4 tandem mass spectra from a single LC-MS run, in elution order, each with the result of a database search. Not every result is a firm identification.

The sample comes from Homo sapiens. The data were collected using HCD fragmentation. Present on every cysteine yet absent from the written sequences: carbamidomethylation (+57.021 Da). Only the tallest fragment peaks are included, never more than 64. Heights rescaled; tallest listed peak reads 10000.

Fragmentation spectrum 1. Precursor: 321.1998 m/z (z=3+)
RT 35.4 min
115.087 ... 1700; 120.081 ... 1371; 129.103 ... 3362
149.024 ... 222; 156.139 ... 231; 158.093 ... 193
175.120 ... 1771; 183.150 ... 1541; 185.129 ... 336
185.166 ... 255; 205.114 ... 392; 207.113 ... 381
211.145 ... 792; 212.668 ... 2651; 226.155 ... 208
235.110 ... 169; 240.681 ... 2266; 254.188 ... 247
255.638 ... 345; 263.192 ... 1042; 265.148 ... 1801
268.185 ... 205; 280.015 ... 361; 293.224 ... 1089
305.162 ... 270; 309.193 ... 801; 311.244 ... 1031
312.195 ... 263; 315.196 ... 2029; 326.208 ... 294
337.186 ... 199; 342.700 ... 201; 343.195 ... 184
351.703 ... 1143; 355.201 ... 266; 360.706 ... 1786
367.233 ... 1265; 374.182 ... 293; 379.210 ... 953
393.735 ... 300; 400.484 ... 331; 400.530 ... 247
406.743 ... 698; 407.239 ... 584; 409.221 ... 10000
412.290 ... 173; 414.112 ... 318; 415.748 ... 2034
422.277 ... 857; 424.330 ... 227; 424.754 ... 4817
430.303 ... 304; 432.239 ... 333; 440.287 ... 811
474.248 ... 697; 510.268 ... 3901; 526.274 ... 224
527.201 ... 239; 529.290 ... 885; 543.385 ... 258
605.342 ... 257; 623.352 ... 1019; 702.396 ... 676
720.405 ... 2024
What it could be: {"IKPLTSFR": "high, 99%"}
Calculated mass: 960.5757 Da; Explained intensity: 60%; Protein match: Delta(14)-sterol reductase LBR (LBR, Q14739); Protein's organism: Homo sapiens
Explained peaks:
- y(1), 175.120
- y(3), 409.221
- y(3)(2+), 205.114
- y(4), 510.268
- y(4)(2+), 255.638
- y(5), 623.352
- y(6), 720.405
- y(6)(2+), 360.706
- y(7)(2+), 424.754
- y(1)-NH3, 158.093
- y(2)-NH3, 305.162
- y(5)-H2O, 605.342
- y(6)-H2O, 702.396
- y(6)-H2O(2+), 351.703
- y(7)-H2O(2+), 415.748
- b(5)-H2O(2+), 268.185
- b(6)-NH3(2+), 312.195
- a(3), 311.244
- precursor-H2O(3+), 315.196
- int. PL-CO, 183.150
- int. SF-CO, 207.113
- int. PL, 211.145
- int. KP, 226.155
- int. SF, 235.110
- int. KPLT, 440.287
- immonium F, 120.081

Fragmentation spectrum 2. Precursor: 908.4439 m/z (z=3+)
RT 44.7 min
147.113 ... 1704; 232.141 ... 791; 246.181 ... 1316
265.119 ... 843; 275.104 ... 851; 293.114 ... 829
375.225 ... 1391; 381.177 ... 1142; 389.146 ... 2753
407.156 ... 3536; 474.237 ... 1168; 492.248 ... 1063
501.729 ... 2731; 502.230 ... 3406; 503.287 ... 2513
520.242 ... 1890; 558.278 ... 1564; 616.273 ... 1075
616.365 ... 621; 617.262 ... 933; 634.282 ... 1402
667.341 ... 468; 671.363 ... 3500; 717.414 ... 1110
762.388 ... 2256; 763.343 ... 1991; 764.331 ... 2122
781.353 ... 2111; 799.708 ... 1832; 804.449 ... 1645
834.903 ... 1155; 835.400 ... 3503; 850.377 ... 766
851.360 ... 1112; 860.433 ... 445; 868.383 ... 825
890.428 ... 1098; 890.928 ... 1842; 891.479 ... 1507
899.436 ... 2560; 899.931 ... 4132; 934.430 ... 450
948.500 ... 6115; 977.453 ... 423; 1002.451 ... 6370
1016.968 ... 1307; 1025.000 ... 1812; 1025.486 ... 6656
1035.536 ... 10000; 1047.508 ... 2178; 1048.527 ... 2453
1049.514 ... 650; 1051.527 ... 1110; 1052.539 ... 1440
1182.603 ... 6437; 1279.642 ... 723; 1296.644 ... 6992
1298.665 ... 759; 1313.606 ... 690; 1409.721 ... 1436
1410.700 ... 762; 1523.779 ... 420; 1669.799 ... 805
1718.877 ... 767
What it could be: {"THREVQ(deam)REYNLNFSGSSTIQEVK": "low, 40%", "THREVQREYNLNFSGSSTIQEVK with an M+1 precursor": "very low, 30%", "THREVQREYN(deam)LNFSGSSTIQEVK": "very low, 15%"}
Protein match: FAS-associated factor 1 (FAF1, Q9UNN5); Protein's organism: Homo sapiens
Explained peaks (best match):
- y(1), 147.113
- y(2), 246.181
- y(3), 375.225
- y(4), 503.287
- y(5), 616.365
- y(6), 717.414
- y(7), 804.449
- y(8), 891.479
- y(9), 948.500
- y(10), 1035.536
- y(11), 1182.603
- y(12), 1296.644
- y(13), 1409.721
- y(14), 1523.779
- y(14)(2+), 762.388
- y(15)-NH3, 1669.799
- y(15)-NH3(2+), 835.400
- y(16)-H2O(2+), 899.436
- y(16)-NH3(2+), 899.931
- int. EY-CO, 265.119
- int. EY-H2O, 275.104
- int. EY, 293.114
- int. EYN-H2O, 389.146
- int. EYN, 407.156
- int. EYNL, 520.242

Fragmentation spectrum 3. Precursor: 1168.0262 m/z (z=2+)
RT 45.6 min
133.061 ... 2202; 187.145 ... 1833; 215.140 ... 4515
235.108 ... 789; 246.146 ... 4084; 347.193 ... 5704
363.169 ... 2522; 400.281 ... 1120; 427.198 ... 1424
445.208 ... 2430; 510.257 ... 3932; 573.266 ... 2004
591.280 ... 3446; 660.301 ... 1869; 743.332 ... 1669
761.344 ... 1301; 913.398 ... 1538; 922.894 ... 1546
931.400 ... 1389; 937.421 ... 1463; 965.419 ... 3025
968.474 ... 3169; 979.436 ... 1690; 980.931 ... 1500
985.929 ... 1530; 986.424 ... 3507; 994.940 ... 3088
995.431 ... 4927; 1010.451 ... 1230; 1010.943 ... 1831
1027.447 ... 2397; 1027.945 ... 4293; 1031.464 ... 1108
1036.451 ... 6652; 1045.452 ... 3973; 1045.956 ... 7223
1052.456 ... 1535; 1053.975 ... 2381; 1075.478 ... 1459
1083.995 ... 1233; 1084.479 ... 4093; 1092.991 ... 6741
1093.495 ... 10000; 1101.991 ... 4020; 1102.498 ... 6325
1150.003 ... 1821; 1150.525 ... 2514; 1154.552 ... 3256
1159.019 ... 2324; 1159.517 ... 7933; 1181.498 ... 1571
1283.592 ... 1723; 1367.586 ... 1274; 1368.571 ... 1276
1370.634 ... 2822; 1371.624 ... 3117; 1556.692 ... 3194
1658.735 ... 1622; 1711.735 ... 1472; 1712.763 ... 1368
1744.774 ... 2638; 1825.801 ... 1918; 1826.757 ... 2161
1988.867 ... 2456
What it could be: {"EVSFQSTGESEWKDTNYTLN": "high, 99%"}
Calculated mass: 2334.0288 Da; Explained intensity: 74%; Protein match: Complement component 1 Q subcomponent-binding protein, mitochondrial (C1QBP, Q07021); Protein's organism: Homo sapiens
Explained peaks:
- y(1), 133.061
- y(2), 246.146
- y(3), 347.193
- y(4), 510.257
- y(8), 968.474
- y(9), 1154.552
- y(10), 1283.592
- y(11), 1370.634
- y(13), 1556.692
- y(15), 1744.774
- y(17)(2+), 1010.451
- y(18)(2+), 1053.975
- b(5), 591.280
- b(9), 965.419
- b(10), 1052.456
- b(11), 1181.498
- b(12), 1367.586
- b(15), 1711.735
- b(16), 1825.801
- b(16)(2+), 913.398
- b(17), 1988.867
- b(17)(2+), 994.940
- b(18)(2+), 1045.452
- b(19)(2+), 1101.991
- b(4)-H2O, 445.208
- b(5)-H2O, 573.266
- b(6)-H2O, 660.301
- b(7)-H2O, 761.344
- b(17)-H2O(2+), 985.929
- b(17)-NH3(2+), 986.424
- b(18)-H2O(2+), 1036.451
- b(19)-H2O(2+), 1092.991
- b(19)-NH3(2+), 1093.495
- precursor-H2O(2+), 1159.019
- precursor-NH3(2+), 1159.517
- int. TL-CO, 187.145
- int. TL, 215.140
- int. SF, 235.108
- int. SFQ, 363.169
- b(18)(2+)+i, 1045.956
- b(19)(2+)+i, 1102.498

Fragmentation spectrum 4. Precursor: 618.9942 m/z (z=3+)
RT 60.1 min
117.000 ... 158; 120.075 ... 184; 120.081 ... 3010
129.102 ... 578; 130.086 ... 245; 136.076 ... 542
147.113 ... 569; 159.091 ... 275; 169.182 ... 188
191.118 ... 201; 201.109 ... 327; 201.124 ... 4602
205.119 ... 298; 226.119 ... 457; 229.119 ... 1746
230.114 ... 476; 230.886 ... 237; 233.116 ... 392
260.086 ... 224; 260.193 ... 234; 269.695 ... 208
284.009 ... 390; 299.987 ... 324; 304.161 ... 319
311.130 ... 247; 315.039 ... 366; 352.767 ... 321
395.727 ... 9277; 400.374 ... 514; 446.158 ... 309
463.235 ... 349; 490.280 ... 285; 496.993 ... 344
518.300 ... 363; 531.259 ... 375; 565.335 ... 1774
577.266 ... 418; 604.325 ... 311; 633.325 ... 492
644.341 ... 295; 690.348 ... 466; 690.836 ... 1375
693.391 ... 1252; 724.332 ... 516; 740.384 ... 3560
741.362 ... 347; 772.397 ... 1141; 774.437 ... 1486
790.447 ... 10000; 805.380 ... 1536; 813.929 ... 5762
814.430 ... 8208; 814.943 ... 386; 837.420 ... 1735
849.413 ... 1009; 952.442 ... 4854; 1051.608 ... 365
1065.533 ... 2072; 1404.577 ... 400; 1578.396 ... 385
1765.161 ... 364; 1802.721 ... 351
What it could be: {"DLFGDKEFLPQSAFLK": "fairly high, 90%"}
Calculated mass: 1853.9564 Da; Explained intensity: 72%
Explained peaks:
- y(1), 147.113
- y(2), 260.193
- y(5), 565.335
- y(6), 693.391
- y(7), 790.447
- y(7)(2+), 395.727
- y(14)(2+), 813.929
- b(2), 229.119
- b(7), 805.380
- b(8), 952.442
- b(9), 1065.533
- y(1)-H2O, 129.102
- y(1)-NH3, 130.086
- a(2), 201.124
- int. PQ, 226.119
- int. KEFL, 518.300
- int. PQSAF, 531.259
- int. PQSAFL, 644.341
- immonium F, 120.081
- y(14)(2+)+i, 814.430